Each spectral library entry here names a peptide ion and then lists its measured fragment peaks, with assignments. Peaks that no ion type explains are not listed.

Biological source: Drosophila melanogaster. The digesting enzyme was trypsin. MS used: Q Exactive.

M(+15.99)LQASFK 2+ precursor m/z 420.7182
- (101.071 13) = immonium Q
- (120.081 46) = immonium F
- (129.102 48) = y1-H2O
- (130.086 32) = y1-NH3
- (147.112 51) = y1
- (233.132 100) = a2
- (261.126 14) = b2
- (294.180 28) = y2
- (381.213 27) = y3
- (388.718 25) = parent-CH4SO(2+)
- (452.252 43) = y4
- (562.302 11) = y5-H2O
- (563.286 60) = y5-NH3
- (580.304 48) = y5
- (693.392 28) = y6
Match probability: 99%

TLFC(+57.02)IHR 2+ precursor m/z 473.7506
- (110.072 13) = immonium H
- (120.081 24) = immonium F
- (175.119 20) = y1
- (187.144 100) = a2
- (197.129 2) = b2-H2O
- (215.139 21) = b2
- (312.180 11) = y2
- (366.684 5) = y5(2+)
- (425.262 13) = y3
- (585.294 25) = y4
- (732.362 38) = y5
Match probability: 95%

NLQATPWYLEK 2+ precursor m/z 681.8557
- (101.070 29) = immonium Q
- (130.086 4) = y1-NH3
- (136.076 12) = immonium Y
- (147.113 13) = y1
- (159.092 4) = immonium W
- (172.108 4) = int. QA-CO
- (200.103 4) = int. QA
- (200.139 100) = a2
- (228.134 28) = b2
- (242.149 11) = int. LQ
- (256.144 9) = int. PW-CO
- (258.145 7) = y2-H2O
- (276.156 4) = y2
- (284.140 16) = int. PW
- (301.151 3) = int. QAT
- (338.181 5) = b3-H2O
- (339.165 6) = b3-NH3
- (356.193 30) = b3
- (389.241 12) = y3
- (427.232 4) = b4
- (447.203 19) = int. PWY
- (552.298 25) = y4
- (559.786 5) = y9-NH3(2+)
- (560.284 7) = int. PWYL
- (738.376 4) = y5
- (817.422 3) = y6-H2O
- (835.435 99) = y6
- (936.484 33) = y7
- (1007.521 47) = y8
- (1117.561 24) = y9-H2O
- (1118.561 34) = y9-NH3
Match probability: 99%

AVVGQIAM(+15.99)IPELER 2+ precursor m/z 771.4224
- (101.070 8) = immonium Q
- (143.118 14) = a2
- (157.097 4) = int. VG
- (171.112 34) = b2
- (186.087 13) = int. GQ
- (270.180 9) = b3
- (285.156 34) = int. VGQ
- (299.171 6) = int. GQI
- (304.162 4) = y2
- (332.162 2) = int. IAM(+15.99)
- (370.205 4) = int. GQIA
- (417.245 8) = y3
- (455.261 9) = b5
- (568.342 4) = b6
- (626.321 2) = y5-NH3
- (628.318 4) = y11-NH3(2+)
- (643.340 94) = y5
- (739.422 3) = parent-CH4SO(2+)
- (756.425 29) = y6
- (786.417 3) = b8
- (839.456 13) = y7-CH4SO
- (903.458 27) = y7
- (910.500 50) = y8-CH4SO
- (974.500 100) = y8
- (1023.583 16) = y9-CH4SO
- (1087.585 32) = y9
- (1208.663 17) = y11-CH4SO
- (1272.664 29) = y11
- (1371.718 8) = y12
Match probability: 99%